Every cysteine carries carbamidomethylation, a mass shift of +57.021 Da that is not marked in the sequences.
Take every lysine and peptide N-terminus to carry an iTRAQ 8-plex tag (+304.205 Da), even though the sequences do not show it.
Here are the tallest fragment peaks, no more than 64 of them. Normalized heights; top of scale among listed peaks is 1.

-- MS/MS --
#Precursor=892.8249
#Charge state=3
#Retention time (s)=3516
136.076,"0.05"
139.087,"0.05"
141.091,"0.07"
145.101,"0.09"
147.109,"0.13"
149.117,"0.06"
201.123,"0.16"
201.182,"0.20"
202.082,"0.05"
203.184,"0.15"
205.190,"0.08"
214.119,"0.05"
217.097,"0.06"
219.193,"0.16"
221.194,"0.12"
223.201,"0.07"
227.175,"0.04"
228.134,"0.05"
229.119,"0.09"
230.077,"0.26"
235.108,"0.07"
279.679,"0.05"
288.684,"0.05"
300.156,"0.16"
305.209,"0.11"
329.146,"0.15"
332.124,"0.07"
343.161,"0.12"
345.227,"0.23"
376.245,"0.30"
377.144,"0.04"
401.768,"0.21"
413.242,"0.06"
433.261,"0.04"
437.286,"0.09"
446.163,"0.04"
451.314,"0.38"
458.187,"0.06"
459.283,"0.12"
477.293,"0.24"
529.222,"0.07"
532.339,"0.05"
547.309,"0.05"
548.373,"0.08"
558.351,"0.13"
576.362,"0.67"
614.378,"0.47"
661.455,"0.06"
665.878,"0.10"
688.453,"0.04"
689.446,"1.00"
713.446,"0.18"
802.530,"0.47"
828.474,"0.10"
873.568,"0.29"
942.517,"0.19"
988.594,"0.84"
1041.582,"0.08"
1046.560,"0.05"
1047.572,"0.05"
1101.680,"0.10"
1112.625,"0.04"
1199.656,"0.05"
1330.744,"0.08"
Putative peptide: ATVLLADINDFSAVNDVYK, probability 99%
Mods: only the fixed ones; Monoisotopic mass: 2675.4632 Da; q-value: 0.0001; Residues the ladder does not order: N9-D10
Fragment annotation:
mz,ion
451.314,y1
614.378,y2
713.446,y3
828.474,y4
942.517,y5
1041.582,y6
1112.625,y7
1199.656,y8
376.245,b1
477.293,b2
576.362,b3
689.446,b4
802.530,b5
873.568,b6
988.594,b7
1101.680,b8
1330.744,b10
459.283,b2-H2O
558.351,b3-H2O
548.373,a3
661.455,a4
201.123,internal-TV
202.082,internal-ND-CO
214.119,internal-VN
217.097,internal-FS-H2O
227.175,internal-LL
228.134,internal-IN
229.119,internal-DI
230.077,internal-ND
235.108,internal-FS
300.156,internal-LAD
329.146,internal-VND
343.161,internal-DIN
377.144,internal-NDF
458.187,internal-DIND
136.076,Y immonium
305.209,whole tag

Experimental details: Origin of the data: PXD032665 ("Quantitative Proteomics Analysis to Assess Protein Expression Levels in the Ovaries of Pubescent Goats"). The sample originates from Capra hircus. Recorded for this sample: strain: Anhui white goat; material: ovary; itraq mix: prepubertal and pubertal ovaries. Proteins were cut into peptides with trypsin. The experiment used Q Exactive HF as its mass spectrometer.